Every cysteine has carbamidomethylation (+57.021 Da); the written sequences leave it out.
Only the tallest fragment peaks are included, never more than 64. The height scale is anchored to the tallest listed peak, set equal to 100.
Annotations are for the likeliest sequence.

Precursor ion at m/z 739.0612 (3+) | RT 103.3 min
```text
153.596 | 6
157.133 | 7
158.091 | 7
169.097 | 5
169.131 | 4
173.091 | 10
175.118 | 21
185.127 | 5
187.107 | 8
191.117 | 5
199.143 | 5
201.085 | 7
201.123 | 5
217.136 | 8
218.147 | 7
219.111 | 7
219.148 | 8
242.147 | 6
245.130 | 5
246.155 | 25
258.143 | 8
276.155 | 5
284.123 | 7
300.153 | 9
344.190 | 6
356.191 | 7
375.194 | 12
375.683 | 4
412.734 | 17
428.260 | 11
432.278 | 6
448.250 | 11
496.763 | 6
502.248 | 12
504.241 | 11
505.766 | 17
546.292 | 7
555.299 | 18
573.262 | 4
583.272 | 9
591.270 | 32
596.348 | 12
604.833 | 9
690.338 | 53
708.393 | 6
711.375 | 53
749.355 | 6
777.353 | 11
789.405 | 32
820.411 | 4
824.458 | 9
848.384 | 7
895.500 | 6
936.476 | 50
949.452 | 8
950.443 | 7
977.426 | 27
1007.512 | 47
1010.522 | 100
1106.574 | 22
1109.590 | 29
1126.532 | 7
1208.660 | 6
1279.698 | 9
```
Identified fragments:
175.118: y1
246.155: y2
375.194: y3
504.241: y4
591.270: y5
690.338: y6
789.405: y7
936.476: y8
1007.512: y9
1106.574: y10
428.260: b4
596.348: b6
711.375: b7
356.191: b7 2+
824.458: b8
412.734: b8 2+
895.500: b9
448.250: b9 2+
1010.522: b10
505.766: b10 2+
1109.590: b11
555.299: b11 2+
1208.660: b12
604.833: b12 2+
1279.698: b13
158.091: y1-NH3
573.262: y5-H2O
496.763: b10-H2O 2+
546.292: b11-H2O 2+
157.133: IA-CO internal
169.097: PA internal
173.091: EA-CO internal
185.127: IA internal
187.107: VS internal
191.117: AF-CO internal
199.143: VV internal
201.085: EA internal
219.111: AF internal
284.123: PAD internal
300.153: ADI internal
583.272: PADIAD internal
Possible sequences:
1) RLGTPADIADVVAFVVSEEAR: confident
Molecular formula: C97H159N27O32 | Calculated monoisotopic mass: 2214.1644 Da | Matched intensity: 81% | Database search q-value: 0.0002 | Measured neutral mass: 2214.162 Da | Order not fixed by the main ion series: R1-T4, P5-A6

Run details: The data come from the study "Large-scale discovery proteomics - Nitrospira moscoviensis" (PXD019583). The sample was sourced from Nitrospira moscoviensis. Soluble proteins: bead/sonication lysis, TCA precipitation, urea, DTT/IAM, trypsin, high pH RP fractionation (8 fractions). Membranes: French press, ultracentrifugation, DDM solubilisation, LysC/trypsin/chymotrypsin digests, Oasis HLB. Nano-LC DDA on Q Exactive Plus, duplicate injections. Conditions of this sample: run type: fraction series; strain: M-1; genome: NZ_CP011801.1; material: cells; medium: NOB mineral salts medium with nitrite; setting: membrane bioreactor, steady state; extract: soluble protein fraction, high pH reversed-phase fractionated; fraction: high pH fraction 7. Protease for the digest: trypsin.